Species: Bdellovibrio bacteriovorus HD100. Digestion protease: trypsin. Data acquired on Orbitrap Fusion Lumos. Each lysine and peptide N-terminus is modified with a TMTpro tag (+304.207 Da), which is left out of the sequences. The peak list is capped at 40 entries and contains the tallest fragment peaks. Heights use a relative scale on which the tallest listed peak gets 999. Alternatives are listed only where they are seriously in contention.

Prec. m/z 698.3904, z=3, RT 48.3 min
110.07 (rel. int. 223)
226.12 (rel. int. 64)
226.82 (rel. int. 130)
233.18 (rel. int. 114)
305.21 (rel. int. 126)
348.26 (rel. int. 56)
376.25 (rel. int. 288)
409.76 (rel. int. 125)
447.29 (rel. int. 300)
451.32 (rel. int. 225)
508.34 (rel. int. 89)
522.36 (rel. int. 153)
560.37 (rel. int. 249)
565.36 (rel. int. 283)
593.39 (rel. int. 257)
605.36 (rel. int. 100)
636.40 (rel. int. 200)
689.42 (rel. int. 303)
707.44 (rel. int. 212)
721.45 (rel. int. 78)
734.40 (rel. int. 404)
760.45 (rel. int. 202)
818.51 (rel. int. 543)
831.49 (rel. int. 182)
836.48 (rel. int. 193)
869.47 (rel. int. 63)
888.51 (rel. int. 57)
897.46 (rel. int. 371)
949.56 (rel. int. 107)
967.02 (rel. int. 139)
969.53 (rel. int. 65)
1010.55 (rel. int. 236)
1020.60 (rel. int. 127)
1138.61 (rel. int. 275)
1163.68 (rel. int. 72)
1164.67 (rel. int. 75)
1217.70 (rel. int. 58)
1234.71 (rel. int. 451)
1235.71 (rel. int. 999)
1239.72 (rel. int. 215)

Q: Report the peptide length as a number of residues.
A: Peptide length = 14 residues.

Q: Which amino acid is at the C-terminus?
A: Lysine, K.

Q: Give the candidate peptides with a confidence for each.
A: SGGVEYIQHPQAAK
Assignment confidence: 0.99

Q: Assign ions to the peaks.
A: immonium H 110.07, cleaved tag 305.21, y5(2+) 409.76, y1 451.32, y2 522.36, y3 593.39, b4 605.36, y4 721.45, b5 734.40, y5 818.51, a6 869.47, b6 897.46, b7 1010.55, b8 1138.61
Likely also present: AAIEAAGGK (2+), giving b2 447.29, y2 508.34, b3 560.37, y3 565.36, y4 636.40, b4 689.42, y5 707.44, b5 760.45, b6 831.49, y6 836.48, b7 888.51, y7 949.56, y8 1020.60